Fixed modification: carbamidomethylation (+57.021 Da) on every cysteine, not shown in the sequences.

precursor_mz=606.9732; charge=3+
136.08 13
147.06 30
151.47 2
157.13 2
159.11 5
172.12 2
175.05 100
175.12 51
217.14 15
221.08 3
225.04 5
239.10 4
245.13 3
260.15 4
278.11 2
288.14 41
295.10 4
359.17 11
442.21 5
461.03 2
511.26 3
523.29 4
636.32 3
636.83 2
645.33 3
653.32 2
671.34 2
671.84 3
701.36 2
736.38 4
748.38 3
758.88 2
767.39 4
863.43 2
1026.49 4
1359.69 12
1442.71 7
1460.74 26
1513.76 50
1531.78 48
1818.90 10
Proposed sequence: (+43.01)-MIATAGADRLQEGMRR - 40%
Neutral mass: 1817.898 Da
Labelled peaks:
a1	147.06
b1	175.05
y1	175.12
y4(2+)	260.15
b2	288.14
b3	359.17
b4-18	442.21
y14(3+)	511.26
y8(2+)	523.29
y11-17(2+)	636.32
y12-18(2+)	671.34
y12-17(2+)	671.84
y12	1359.69
y13	1460.74
y14-18	1513.76
y14	1531.78
prec	1818.90

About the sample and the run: The biological source of the sample is Nitrososphaera viennensis EN76. Sample details: strain: EN76; material: cells; treatment: copper limitation (TETA chelator); time: 13 days; extract: TRIzol protein extract. Protein digestion was performed with trypsin. Instrument = Q Exactive Plus. Processing: isotope clusters collapsed and converted to charge 1; other peaks left as measured.